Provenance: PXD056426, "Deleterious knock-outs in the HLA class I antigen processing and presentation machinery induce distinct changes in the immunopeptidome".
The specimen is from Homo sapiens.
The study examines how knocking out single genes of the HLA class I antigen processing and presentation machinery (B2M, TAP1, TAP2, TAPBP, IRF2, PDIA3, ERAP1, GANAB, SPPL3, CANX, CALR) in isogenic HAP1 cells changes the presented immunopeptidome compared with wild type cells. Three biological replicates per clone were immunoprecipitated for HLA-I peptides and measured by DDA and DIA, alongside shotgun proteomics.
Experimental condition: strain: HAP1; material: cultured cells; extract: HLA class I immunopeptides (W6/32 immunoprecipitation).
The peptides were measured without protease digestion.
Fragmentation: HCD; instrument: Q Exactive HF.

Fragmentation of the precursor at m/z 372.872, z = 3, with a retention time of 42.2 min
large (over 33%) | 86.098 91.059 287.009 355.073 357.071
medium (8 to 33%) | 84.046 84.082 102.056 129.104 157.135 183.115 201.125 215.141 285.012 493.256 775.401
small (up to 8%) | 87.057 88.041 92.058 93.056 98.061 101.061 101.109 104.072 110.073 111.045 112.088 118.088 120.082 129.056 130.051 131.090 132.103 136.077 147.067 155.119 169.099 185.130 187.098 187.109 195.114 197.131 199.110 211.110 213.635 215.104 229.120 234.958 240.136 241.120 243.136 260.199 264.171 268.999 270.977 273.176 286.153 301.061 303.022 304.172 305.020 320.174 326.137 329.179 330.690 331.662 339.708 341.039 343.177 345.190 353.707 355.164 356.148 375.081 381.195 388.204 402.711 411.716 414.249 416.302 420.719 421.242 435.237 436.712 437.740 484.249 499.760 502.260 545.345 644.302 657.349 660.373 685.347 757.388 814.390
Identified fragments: {"y1+": 132.103, "y2+": 260.199, "y3+": 416.302, "y4+": 545.345, "y4++": 273.176, "y5+": 660.373, "y5++": 330.690, "y6+": 775.401, "y6++": 388.204, "y7++": 437.740, "y8++": 502.260, "b2+": 243.136, "b8++": 493.256, "y4-H2O++": 264.171, "y6-H2O+": 757.388, "b8-H2O++": 484.249, "a2+": 215.141, "internal ERK": 414.249, "imm(E-H2O)": 84.046, "imm(K-NH3)": 84.082, "imm(L/I)": 86.098, "imm(D)": 88.041, "imm(K)": 101.109, "imm(E)": 102.056, "imm(R-NH3)": 112.088}
Proposed sequence: IEVDDERKL, probability 0.99
Molecular formula: C47H81N13O18 | Matched intensity: 33% | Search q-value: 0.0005 | Species: Homo sapiens | Measured neutral mass: 1115.594 Da | Stretches of unproven order: none